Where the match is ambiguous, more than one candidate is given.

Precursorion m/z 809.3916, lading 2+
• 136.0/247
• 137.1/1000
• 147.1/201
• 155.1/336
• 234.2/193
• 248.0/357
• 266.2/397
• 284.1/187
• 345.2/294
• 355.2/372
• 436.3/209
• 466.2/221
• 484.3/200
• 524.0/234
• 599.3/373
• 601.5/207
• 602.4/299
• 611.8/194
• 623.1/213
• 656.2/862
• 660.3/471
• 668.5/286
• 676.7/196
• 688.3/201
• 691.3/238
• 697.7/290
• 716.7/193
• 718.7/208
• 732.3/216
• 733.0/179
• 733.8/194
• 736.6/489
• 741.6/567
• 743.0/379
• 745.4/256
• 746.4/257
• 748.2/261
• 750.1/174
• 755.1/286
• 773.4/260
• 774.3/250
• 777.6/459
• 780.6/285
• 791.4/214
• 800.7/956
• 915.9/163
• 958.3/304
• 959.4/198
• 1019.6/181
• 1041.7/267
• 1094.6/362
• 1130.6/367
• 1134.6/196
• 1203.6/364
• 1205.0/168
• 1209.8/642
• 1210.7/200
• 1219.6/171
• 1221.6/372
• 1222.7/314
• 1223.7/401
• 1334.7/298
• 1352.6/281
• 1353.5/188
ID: K[+8.0142]EEEK[+8.0142]MEVDEAEK[+8.0142]
Match confidence: 99%
PTMs: a heavy SILAC label on K1, a heavy SILAC label on K5 and a heavy SILAC label on K13
Molecular formula: C47[13C]18H108N10[15N]6O28S
Calculated mass: 1616.7666 Da
Explained intensity: 41%
Bond coverage: 11 of 12
From protein: 26S proteasome non-ATPase regulatory subunit 1 (PSMD1, Q99460)
Residues: 849-861
Observed mass: 1616.769 Da
Order taken from the database: E7-V8
Fragment annotation:
155.1	y1
284.1	y2
355.2	y3
484.3	y4
599.3	y5
958.3	y8
1094.6	y9
1223.7	y10
1352.6	y11
676.7	y11++
741.6	y12++
266.2	b2
660.3	b5
791.4	b6
1019.6	b8
1134.6	b9
1334.7	b11
137.1	y1-H2O
466.2	y4-H2O
773.4	b6-H2O
800.7	prec-H2O++
959.4	y8 isotope
1353.5	y11 isotope

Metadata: Organism: Homo sapiens. Acquisition instrument: Orbitrap Fusion. Low-resolution MS/MS; allow 0.5 m/z on fragment masses.